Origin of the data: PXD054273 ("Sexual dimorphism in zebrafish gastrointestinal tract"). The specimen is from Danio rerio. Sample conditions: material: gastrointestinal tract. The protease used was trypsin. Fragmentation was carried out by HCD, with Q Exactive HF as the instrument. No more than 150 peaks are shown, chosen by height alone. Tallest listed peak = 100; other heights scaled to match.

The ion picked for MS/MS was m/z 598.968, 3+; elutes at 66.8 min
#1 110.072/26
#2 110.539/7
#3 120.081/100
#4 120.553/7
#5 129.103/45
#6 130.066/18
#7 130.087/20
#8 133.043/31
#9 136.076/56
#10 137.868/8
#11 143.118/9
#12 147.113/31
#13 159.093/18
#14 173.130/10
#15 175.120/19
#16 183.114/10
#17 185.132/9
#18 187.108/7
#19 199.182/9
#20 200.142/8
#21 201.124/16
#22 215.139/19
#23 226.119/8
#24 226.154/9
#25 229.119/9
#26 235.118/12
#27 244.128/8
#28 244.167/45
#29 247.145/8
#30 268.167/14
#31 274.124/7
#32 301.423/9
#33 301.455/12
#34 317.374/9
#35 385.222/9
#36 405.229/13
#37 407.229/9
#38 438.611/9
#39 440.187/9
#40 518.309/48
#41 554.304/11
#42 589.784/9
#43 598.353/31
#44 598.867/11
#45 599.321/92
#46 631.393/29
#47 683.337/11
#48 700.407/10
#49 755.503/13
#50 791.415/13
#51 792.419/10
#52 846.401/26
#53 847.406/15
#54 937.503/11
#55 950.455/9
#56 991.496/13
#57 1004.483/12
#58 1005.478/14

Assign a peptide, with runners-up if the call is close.
HPAVLLC[Carbamidomethyl]SAYEFYPK
ID confidence: very strong

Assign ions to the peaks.
110.072 (imm H) | 120.081 (imm F) | 129.103 (y1-H2O) | 130.087 (y1-NH3) | 133.043 (imm C(cam)) | 136.076 (imm Y) | 147.113 (y1) | 226.154 (y2-H2O) | 235.118 (b2) | 244.167 (y2) | 268.167 (internal PAV) | 274.124 (internal LC[Carbamidomethyl]) | 405.229 (b4) | 407.229 (y3) | 518.309 (b5) | 554.304 (y4) | 631.393 (b6) | 683.337 (y5) | 791.415 (b7) | 792.419 (b7 13C) | 846.401 (y6) | 847.406 (y6 13C) | 1004.483 (y8) | 1005.478 (y8 13C)

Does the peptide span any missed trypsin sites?
Missed sites: 0.

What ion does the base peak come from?
The ion observed at m/z 120.081 is imm F. It represents the immonium ion of phenylalanine.

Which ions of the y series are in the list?
y1, y2, y3, y4, y5, y6 and y8.

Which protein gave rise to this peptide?
MHC class II antigen (mhc2dab, Q8MGW8), residues 128 to 142.